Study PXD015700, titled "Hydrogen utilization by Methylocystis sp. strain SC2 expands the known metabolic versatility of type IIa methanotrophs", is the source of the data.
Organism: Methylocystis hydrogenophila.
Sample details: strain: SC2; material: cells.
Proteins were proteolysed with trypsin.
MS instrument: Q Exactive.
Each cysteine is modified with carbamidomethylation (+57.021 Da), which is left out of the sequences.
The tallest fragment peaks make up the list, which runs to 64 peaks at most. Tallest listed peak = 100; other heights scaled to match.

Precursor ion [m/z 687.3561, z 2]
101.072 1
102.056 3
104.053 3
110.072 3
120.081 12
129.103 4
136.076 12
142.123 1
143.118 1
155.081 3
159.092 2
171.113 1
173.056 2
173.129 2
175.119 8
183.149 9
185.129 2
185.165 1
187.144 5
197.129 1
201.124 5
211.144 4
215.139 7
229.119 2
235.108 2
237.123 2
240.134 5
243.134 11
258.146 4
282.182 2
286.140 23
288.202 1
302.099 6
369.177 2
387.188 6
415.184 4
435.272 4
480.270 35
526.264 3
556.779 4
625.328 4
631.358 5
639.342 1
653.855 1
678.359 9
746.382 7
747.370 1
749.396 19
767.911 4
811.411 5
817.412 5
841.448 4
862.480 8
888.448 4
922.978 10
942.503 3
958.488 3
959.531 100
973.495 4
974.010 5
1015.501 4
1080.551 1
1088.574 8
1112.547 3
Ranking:
1) GDLEPLANEFLR (high, 99%)
Mods: none
Chemical formula: C61H96N16O20
Monoisotopic mass: 1372.6987 Da
Precursor error: -0.8 ppm
Backbone bonds with an ion: 9 of 11
Source protein: Nif-specific regulatory protein (nifA, A0ABX6EJ09)
Observed mass: 1372.698 Da
Residues whose order the peaks leave open: G1-D2, N8-E9
Ion assignments:
959.531 y8
480.270 y8++
286.140 b3
749.396 y6
120.081 imm F
243.134 internal-LE
678.359 y5
183.149 internal-PL-CO
175.119 y1
862.480 y7
1088.574 y9
215.139 internal-LE-CO
387.188 a4
201.124 internal-DL-CO
415.184 b4
211.144 internal-PL
258.146 a3
435.272 y3
102.056 imm E
942.503 y8-NH3
229.119 internal-DL
282.182 internal-PLA
185.129 internal-LA
173.056 b2
288.202 y2